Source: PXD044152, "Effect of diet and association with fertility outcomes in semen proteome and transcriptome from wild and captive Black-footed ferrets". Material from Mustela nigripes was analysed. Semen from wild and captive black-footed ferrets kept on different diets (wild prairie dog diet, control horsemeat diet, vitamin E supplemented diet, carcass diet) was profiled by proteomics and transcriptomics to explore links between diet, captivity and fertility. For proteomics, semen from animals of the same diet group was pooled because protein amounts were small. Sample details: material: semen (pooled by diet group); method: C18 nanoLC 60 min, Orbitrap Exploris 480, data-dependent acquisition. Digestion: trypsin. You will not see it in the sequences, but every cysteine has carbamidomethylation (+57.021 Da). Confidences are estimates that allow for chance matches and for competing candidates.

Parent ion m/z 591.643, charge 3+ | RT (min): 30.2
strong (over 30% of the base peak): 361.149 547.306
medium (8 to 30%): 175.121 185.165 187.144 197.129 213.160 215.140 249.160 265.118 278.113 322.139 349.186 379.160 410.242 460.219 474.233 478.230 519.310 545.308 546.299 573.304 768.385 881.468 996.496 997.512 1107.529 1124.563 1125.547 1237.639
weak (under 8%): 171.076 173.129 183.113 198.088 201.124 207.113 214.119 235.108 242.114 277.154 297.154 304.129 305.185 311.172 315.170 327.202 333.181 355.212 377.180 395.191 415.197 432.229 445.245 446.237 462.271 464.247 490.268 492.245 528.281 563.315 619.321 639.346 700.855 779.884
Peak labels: 639.35 -> y5; 768.39 -> y6; 881.47 -> y7; 996.50 -> y8; 1124.56 -> y9; 1237.64 -> y10; 619.32 -> y10²⁺; 700.86 -> y11²⁺; 779.88 -> y13²⁺; 215.14 -> b2; 311.17 -> y5-H2O²⁺; 432.23 -> y7-H2O²⁺; 1107.53 -> y9-NH3; 197.13 -> b2-H2O; 187.14 -> a2; 304.13 -> internal-SAY-H2O; 322.14 -> internal-SAY
Peptide candidates:
1. ITSAYLQDIENSYKK | almost certain, 99%
Modified residues: none; Calculated mass: 1771.8992 Da; Intensity explained: 29%; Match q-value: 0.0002; Precursor neutral mass: 1771.907 Da